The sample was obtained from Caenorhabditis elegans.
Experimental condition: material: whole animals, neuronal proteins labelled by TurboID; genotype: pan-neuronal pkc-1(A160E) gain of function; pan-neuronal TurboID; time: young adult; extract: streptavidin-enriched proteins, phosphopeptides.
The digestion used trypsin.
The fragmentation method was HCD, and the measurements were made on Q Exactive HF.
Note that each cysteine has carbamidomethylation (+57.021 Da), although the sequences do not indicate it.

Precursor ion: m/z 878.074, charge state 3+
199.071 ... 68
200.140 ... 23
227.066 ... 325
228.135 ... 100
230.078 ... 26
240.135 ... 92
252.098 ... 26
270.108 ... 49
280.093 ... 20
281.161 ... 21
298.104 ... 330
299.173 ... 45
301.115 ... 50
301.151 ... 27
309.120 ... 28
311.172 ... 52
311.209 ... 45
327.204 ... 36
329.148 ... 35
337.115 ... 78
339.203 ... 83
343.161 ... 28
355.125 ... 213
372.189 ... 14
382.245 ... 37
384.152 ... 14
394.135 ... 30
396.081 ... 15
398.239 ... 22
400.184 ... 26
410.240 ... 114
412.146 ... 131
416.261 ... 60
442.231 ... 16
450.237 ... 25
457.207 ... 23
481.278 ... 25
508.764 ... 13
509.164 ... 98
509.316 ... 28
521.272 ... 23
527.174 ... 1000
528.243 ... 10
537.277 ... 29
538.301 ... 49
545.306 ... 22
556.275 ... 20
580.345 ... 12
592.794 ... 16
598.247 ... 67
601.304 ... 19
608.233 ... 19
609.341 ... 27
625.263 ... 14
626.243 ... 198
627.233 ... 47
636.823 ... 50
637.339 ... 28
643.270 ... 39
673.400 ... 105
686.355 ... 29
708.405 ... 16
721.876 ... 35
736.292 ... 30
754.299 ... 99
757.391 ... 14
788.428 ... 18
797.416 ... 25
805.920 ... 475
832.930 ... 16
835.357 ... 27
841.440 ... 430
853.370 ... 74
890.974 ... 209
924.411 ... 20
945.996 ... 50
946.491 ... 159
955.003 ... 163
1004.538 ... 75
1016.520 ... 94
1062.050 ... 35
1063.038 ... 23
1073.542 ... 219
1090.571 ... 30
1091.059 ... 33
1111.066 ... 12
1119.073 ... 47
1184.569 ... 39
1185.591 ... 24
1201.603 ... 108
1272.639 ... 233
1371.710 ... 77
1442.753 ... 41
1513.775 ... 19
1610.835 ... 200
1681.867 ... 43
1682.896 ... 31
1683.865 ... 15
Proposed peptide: [Acetyl]-S[Phospho]DAGGDVQVAPAAVAQGPMDKEGALR, 0.99
Formula: C106H175N32O42PS; Calculated mass: 2631.2000 Da; Bond coverage: 19 of 25; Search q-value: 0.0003; Protein match: Small ribosomal subunit protein eS12 (rps-12, P49196); Precursor neutral mass: 2631.200 Da; Stretches of unproven order: S1-A3, P18-M19, G23-R26
Fragment assignments: 200.140 [internal VQ-CO]; 227.066 [b2-H3PO4]; 228.135 [internal VQ]; 230.078 [internal GGD]; 240.135 [internal APA]; 298.104 [b3-H3PO4]; 299.173 [internal QVA]; 301.115 [internal DAGG]; 311.172 [internal APAA]; 327.204 [internal VQV]; 329.148 [internal GGDV]; 339.203 [internal VAPA]; 343.161 [internal DVQ]; 355.125 [b4-H3PO4]; 396.081 [b3]; 398.239 [internal VQVA]; 400.184 [internal GDVQ]; 410.240 [internal PAAVA]; 412.146 [b5-H3PO4]; 416.261 [y4]; 442.231 [internal DVQV]; 508.764 [y9²⁺]; 527.174 [b6-H3PO4]; 537.277 [y10²⁺]; 538.301 [internal PAAVAQ]; 545.306 [y5]; 592.794 [y11-NH3²⁺]; 601.304 [y11²⁺]; 626.243 [b7-H3PO4]; 636.823 [y12²⁺]; 673.400 [y6]; 686.355 [y13²⁺]; 721.876 [y14²⁺]; 754.299 [b8-H3PO4]; 757.391 [y15²⁺]; 788.428 [y7]; 805.920 [y16²⁺]; 832.930 [y17-NH3²⁺]; 841.440 [y17²⁺]; 853.370 [b9-H3PO4]; 890.974 [y18²⁺]; 924.411 [b10-H3PO4]; 945.996 [y19-H2O²⁺]; 946.491 [y19-NH3²⁺]; 955.003 [y19²⁺]; 1004.538 [y20²⁺]; 1016.520 [y9]; 1062.050 [y21²⁺]; 1073.542 [y10]; 1090.571 [y22²⁺]; 1119.073 [y23²⁺]; 1184.569 [y11-NH3]; 1201.603 [y11]; 1272.639 [y12]; 1371.710 [y13]; 1442.753 [y14]; 1513.775 [y15]; 1610.835 [y16]; 1681.867 [y17]